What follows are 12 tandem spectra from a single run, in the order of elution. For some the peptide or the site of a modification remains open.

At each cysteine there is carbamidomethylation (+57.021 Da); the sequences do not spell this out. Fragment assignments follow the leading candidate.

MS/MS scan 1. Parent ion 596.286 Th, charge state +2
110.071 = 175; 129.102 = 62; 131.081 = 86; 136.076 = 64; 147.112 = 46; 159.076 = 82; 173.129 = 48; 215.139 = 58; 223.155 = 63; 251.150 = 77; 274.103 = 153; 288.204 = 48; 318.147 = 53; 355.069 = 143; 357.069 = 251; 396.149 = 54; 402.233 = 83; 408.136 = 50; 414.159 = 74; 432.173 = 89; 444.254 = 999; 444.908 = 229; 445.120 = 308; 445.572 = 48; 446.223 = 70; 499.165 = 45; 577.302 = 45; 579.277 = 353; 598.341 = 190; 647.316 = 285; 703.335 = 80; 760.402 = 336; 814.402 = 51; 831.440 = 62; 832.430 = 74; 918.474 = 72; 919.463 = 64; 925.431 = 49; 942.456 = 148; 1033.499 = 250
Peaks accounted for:
  147.112 y1
  402.233 y4
  647.316 y6
  760.402 y7
  831.440 y8
  918.474 y9
  1033.499 y10
  159.076 b2
  274.103 b3
  432.173 b5
  129.102 y1-H2O
  414.159 b5-H2O
  131.081 a2
ID: SADSAIMNPASK, very strong
Theoretical neutral mass: 1190.5601 Da
Share of listed intensity explained: 30%
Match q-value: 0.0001
Cleavage: one end was not made by the enzyme

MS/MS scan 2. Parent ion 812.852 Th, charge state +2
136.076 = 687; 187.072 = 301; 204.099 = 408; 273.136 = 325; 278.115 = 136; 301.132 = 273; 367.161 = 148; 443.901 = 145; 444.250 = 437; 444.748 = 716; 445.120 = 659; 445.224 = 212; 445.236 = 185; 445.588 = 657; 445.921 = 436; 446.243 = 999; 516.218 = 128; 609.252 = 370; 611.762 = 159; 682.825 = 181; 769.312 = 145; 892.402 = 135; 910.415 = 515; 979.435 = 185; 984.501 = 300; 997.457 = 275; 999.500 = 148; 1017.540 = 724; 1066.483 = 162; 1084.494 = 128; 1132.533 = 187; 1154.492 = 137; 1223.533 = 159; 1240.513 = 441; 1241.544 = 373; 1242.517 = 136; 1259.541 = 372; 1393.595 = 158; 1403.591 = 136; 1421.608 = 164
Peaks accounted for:
  204.099 y2
  367.161 y3
  1223.533 y13
  301.132 b2
  910.415 b9
  997.457 b10
  1084.494 b11
  1421.608 b14
  187.072 y2-NH3
  892.402 b9-H2O
  979.435 b10-H2O
  1066.483 b11-H2O
  1154.492 b12-NH3
  1240.513 b13-H2O
  1241.544 b13-NH3
  1403.591 b14-H2O
  273.136 a2
  136.076 imm. Y
ID: NWTGHGGTVSSSSYNA, strong
Theoretical neutral mass: 1623.6914 Da
Share of listed intensity explained: 39%
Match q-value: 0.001
Cleavage: one end was not made by the enzyme

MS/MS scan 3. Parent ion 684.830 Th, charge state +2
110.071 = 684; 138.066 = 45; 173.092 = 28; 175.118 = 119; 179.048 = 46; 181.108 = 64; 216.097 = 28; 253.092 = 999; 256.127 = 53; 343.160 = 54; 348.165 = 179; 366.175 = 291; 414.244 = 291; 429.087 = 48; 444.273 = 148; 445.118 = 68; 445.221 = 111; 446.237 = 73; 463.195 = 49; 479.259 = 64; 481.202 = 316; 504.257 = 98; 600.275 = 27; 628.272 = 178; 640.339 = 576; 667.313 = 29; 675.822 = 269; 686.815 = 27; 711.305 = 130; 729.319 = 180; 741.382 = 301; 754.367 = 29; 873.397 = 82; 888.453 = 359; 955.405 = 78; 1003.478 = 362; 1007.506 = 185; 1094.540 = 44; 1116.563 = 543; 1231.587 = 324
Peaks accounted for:
  175.118 y1
  414.244 y4
  640.339 y6
  741.382 y7
  888.453 y8
  1003.478 y9
  1116.563 y10
  1231.587 y11
  253.092 b2
  366.175 b3
  481.202 b4
  628.272 b5
  729.319 b6
  955.405 b8
  348.165 b3-H2O
  463.195 b4-H2O
  711.305 b6-H2O
  600.275 a5
  675.822 prec-H2O^2+
  110.071 imm. H
ID: HDLDFTPEPAAR, very strong
Theoretical neutral mass: 1367.6470 Da
Share of listed intensity explained: 83%
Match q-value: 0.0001
Cleavage: one end was not made by the enzyme

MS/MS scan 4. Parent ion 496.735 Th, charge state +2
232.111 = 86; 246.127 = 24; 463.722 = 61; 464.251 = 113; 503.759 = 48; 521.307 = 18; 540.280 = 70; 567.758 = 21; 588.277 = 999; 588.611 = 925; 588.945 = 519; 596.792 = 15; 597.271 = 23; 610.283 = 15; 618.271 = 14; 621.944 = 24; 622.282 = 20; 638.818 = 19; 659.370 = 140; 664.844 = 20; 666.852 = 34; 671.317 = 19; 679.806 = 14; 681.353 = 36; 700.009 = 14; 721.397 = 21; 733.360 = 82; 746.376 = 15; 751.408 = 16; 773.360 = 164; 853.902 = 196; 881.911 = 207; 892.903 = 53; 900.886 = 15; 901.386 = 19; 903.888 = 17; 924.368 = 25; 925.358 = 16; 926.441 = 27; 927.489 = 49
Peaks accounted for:
  733.360 y6
  232.111 a2
ID: CVGSWLDR, very weak

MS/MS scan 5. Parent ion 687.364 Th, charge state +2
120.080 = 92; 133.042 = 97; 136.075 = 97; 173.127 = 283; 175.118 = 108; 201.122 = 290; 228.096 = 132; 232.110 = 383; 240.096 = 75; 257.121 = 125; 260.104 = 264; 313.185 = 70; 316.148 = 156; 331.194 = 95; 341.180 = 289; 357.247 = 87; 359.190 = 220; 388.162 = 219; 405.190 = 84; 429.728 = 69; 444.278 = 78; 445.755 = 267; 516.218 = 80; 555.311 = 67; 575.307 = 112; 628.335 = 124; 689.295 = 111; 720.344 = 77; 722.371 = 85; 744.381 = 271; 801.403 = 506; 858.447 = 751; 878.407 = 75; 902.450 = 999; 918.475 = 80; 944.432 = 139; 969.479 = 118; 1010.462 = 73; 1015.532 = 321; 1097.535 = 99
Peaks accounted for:
  175.118 y1
  744.381 y6
  801.403 y7
  902.450 y8
  1015.532 y9
  359.190 b4
  228.096 b3-H2O
  341.180 b4-H2O
  555.311 b6-H2O
  331.194 a4
ID: GTSLITGPTEEIR, strong
Theoretical neutral mass: 1372.7198 Da
Share of listed intensity explained: 39%
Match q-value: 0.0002
Cleavage: one end was not made by the enzyme

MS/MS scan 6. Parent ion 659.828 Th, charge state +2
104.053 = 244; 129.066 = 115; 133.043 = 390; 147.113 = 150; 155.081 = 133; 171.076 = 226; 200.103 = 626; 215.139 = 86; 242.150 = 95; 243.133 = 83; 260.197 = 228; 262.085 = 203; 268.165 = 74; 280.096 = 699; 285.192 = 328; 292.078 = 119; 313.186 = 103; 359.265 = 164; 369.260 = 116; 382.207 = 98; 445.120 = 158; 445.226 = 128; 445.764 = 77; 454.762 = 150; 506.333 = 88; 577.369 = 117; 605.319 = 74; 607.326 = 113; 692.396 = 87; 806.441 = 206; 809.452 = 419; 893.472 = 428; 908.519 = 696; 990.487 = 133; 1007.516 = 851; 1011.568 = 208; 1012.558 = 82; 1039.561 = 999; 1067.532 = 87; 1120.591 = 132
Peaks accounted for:
  280.096 y2
  369.260 b3
  809.452 b7
  908.519 b8
  454.762 b8^2+
  1039.561 b9
  262.085 y2-H2O
  1011.568 a9
  104.053 imm. M
  133.043 imm. C(cam)
ID: LVRPEVDVMCT, moderate

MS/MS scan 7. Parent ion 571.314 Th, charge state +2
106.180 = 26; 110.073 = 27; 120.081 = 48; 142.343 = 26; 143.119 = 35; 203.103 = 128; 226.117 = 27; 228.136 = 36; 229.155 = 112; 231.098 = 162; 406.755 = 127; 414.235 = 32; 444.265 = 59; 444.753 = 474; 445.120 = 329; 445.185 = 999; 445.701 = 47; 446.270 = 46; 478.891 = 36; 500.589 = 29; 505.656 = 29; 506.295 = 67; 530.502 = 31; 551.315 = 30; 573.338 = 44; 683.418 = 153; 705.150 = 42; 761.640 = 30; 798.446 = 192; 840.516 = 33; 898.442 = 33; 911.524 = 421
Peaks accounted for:
  414.235 y4
  683.418 y6
  798.446 y7
  911.524 y8
  231.098 b2
  203.103 a2
ID: TELDLRPQGL, moderate

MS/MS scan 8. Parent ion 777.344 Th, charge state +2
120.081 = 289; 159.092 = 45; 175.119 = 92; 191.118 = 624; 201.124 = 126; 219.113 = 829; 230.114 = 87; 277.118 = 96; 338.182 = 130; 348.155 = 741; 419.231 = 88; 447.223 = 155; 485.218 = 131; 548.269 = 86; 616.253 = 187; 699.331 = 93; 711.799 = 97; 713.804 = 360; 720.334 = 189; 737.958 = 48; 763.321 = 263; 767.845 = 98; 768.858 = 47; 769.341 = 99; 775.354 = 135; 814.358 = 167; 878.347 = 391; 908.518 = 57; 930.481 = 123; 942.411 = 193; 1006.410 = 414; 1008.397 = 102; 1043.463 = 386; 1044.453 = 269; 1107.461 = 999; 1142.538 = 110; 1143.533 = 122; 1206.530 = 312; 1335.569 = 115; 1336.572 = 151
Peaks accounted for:
  175.119 y1
  338.182 y2
  485.218 y3
  616.253 y4
  763.321 y5
  878.347 y6
  1006.410 y7
  1107.461 y8
  1206.530 y9
  1335.569 y10
  219.113 b2
  348.155 b3
  447.223 b4
  548.269 b5
  699.331 y5-CH4SO
  814.358 y6-CH4SO
  942.411 y7-CH4SO
  1043.463 y8-CH4SO
  191.118 a2
  419.231 a4
  201.124 internal VT
  230.114 internal TQ
  277.118 internal FE
  120.081 imm. F
  1336.572 y10 isotope
ID: AFEVTQDFMM[Oxidation]YR, strong
Theoretical neutral mass: 1552.6690 Da
Share of listed intensity explained: 79%
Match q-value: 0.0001
Cleavage: one end was not made by the enzyme

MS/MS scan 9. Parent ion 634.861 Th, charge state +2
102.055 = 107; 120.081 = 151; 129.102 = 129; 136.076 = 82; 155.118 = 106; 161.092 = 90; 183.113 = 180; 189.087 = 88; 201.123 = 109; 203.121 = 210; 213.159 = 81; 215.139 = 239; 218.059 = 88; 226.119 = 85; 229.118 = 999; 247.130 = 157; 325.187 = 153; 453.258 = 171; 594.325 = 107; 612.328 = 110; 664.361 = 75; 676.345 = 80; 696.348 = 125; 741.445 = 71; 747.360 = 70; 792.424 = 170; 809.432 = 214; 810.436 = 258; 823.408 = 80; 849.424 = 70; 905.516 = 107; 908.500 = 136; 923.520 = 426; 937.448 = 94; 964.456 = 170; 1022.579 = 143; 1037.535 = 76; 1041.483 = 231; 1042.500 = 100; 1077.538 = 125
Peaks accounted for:
  247.130 y2
  325.187 b3
  612.328 b6
  810.436 b8
  923.520 b9
  1022.579 b10
  229.118 y2-H2O
  594.325 b6-H2O
  792.424 b8-H2O
  905.516 b9-H2O
  161.092 internal ST-CO
  189.087 internal ST
  213.159 internal LV
  215.139 internal TL
  226.119 internal PQ
  102.055 imm. E
ID: VPQVSTPTLVEV, strong
Theoretical neutral mass: 1267.7024 Da
Share of listed intensity explained: 53%
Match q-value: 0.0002
Cleavage: one end was not made by the enzyme

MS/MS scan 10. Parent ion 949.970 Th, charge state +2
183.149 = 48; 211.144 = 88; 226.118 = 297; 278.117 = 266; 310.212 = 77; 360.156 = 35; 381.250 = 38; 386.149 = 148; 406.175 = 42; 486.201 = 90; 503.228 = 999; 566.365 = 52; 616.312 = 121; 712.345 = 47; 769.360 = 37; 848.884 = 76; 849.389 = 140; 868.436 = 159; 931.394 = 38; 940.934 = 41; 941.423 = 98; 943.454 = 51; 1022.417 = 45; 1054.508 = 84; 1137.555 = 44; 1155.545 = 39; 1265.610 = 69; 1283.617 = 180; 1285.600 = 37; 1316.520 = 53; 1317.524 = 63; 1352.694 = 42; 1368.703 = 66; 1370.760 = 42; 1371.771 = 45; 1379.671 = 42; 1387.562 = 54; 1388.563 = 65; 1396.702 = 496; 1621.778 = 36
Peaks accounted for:
  278.117 y2
  406.175 y3
  503.228 y4
  616.312 y5
  712.345 b6
  769.360 b7
  868.436 b8
  1054.508 b9
  1283.617 b11
  1396.702 b12
  486.201 y4-NH3
  1137.555 b10-H2O
  1265.610 b11-H2O
  1379.671 b12-NH3
  1368.703 a12
  183.149 internal LP-CO
  211.144 internal LP
  226.118 internal PQ
  386.149 internal PQC
ID: SITCIHGVWTQLPQCV, very strong
Theoretical neutral mass: 1897.9179 Da
Share of listed intensity explained: 74%
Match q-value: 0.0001
Cleavage: one end was not made by the enzyme

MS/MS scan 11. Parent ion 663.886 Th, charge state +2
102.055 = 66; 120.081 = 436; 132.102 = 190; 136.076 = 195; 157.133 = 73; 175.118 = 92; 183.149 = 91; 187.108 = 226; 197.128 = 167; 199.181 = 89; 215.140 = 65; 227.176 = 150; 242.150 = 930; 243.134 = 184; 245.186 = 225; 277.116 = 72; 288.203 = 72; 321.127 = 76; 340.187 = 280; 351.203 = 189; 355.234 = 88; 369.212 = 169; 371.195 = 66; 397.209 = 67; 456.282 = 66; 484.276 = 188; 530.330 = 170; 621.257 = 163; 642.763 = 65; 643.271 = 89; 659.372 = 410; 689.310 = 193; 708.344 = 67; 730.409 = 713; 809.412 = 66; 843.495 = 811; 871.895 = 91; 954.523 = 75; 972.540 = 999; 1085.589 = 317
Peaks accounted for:
  175.118 y1
  288.203 y2
  530.330 y4
  659.372 y5
  730.409 y6
  843.495 y7
  972.540 y8
  242.150 b3
  355.234 b4
  484.276 b5
  954.523 y8-H2O
  456.282 a5
  199.181 internal LL-CO
  215.140 internal LE-CO
  227.176 internal LL
  243.134 internal LE
  102.055 imm. E
ID: GALLELAEELLR, very strong
Theoretical neutral mass: 1325.7555 Da
Share of listed intensity explained: 59%
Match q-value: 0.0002
Cleavage: one end was not made by the enzyme

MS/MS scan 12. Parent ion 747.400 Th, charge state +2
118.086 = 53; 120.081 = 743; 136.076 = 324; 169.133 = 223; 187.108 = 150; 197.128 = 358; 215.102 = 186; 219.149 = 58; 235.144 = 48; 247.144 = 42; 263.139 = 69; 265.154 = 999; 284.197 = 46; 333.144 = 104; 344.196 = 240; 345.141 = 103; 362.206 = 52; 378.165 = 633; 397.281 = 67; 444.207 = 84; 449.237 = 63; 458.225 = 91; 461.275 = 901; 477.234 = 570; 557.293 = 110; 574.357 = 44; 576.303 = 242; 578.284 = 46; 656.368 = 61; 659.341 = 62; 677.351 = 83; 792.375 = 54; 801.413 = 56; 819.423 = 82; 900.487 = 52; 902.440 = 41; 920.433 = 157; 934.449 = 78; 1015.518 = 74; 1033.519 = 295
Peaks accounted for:
  118.086 y1
  265.154 y2
  461.275 y4
  574.357 y5
  215.102 b2
  378.165 b3
  477.234 b4
  576.303 b5
  677.351 b6
  792.375 b7
  920.433 b8
  1033.519 b9
  247.144 y2-H2O
  900.487 y8-H2O
  659.341 b6-H2O
  187.108 a2
  449.237 a4
  169.133 internal PV-CO
  197.128 internal PV
  235.144 internal VY-CO
  263.139 internal VY
  344.196 internal PVF
  345.141 internal TDQ
  362.206 internal VYV
  444.207 internal VTDQ
  458.225 internal TDQI
  120.081 imm. F
  136.076 imm. Y
ID: DVYVVTDQIPVFV, very strong
Theoretical neutral mass: 1492.7813 Da
Share of listed intensity explained: 89%
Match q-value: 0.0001
Cleavage: one end was not made by the enzyme

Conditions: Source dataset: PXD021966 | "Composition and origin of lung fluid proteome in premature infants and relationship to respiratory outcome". Organism: Homo sapiens. Sample conditions: material: tracheal aspirate; clinical group: intubated premature infant with lung injury. The proteins had been digested by trypsin. The instrument was Q Exactive, and the fragmentation method was HCD.